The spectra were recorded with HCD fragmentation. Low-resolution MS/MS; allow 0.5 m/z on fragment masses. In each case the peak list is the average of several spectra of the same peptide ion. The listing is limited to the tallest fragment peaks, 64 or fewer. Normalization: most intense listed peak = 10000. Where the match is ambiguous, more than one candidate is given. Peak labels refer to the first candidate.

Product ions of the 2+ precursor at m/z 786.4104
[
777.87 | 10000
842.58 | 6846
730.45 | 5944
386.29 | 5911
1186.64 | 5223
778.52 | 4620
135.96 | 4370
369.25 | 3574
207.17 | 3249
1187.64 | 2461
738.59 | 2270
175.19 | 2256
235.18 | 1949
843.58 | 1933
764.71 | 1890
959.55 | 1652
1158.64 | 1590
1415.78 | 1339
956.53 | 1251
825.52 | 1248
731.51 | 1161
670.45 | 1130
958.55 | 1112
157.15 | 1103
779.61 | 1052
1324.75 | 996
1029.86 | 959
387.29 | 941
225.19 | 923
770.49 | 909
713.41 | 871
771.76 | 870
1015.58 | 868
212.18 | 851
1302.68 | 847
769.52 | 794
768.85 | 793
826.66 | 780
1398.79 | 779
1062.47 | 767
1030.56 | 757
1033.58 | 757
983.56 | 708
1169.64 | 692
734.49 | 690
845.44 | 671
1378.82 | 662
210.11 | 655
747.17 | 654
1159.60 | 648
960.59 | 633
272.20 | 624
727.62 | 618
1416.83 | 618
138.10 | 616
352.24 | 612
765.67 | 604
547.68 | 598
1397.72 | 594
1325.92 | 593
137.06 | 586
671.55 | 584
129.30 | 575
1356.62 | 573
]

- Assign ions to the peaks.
    175.19 y1 +R
  386.29 y3 +PN
  730.45 y6 +NTE
  845.44 y7 +D
  958.55 y8 +L
  1015.58 y9 +G
  1302.68 y12 +SSI
  1415.78 y13 +L
  727.62 b7
  842.58 b8 +D
  956.53 b9 +N
  1186.64 b11 +TE
  157.15 y1-H2O
  272.20 y2-NH3
  369.25 y3-NH3
  713.41 y6-NH3
  1398.79 y13-NH3
  825.52 b8-NH3
  1169.64 b11-NH3
  129.30 a1
  1158.64 a11
  777.87 precursor-H2O^2
  387.29 y3 13C
  731.51 y6 13C
  826.66 b8-NH3 13C
  843.58 b8 13C
  1187.64 b11 13C
  1416.83 y13 13C

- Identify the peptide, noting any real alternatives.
  #1 RLSSIGLDNTEPNR (confidence 99%)